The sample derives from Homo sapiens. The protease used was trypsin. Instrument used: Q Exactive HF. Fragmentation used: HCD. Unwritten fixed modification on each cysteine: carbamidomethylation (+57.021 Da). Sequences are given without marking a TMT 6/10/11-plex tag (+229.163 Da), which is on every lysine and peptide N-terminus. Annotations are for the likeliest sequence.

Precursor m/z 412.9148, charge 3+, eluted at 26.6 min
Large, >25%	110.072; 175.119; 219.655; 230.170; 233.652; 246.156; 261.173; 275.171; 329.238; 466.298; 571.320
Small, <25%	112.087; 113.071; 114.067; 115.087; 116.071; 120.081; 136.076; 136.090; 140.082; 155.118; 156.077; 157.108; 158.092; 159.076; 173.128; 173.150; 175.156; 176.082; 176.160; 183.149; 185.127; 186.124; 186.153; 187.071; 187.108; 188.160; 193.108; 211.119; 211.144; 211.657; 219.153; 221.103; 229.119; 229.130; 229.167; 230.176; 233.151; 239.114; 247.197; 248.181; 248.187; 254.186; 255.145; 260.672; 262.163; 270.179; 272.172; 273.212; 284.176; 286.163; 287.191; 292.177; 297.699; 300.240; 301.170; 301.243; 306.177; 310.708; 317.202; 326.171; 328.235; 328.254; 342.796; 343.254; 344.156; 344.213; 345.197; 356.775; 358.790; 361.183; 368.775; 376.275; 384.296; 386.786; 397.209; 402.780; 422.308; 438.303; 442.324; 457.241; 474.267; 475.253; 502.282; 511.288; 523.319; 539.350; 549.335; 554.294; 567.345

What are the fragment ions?
175.119	y1 +R
246.156	y2 +A
361.183	y3 +D
474.267	y4 +L
571.320	y5 +P
286.163	y5++
329.238	b1 +V
466.298	b2 +H
233.652	b2++
567.345	b3 +T
284.176	b3++
157.108	y1-H2O
158.092	y1-NH3
229.130	y2-NH3
344.156	y3-NH3
457.241	y4-NH3
554.294	y5-NH3
549.335	b3-H2O
275.171	b3-H2O++
301.243	a1
438.303	a2
539.350	a3
159.076	internal DA-CO
183.149	internal PL-CO
187.071	internal DA
211.119	internal HT-CO
211.144	internal PL
221.103	internal HT-H2O
229.119	internal LD
239.114	internal HT
326.171	internal PLD
397.209	internal PLDA
110.072	H immonium
112.087	R-NH3 immonium
230.170	intact tag

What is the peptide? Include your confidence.
VHTVPLDAR (very strong, 99%)

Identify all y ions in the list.
y1, y2, y3, y4 and y5.

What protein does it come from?
RISC-loading complex subunit TARBP2 (TARBP2, Q15633), residues 225 to 233.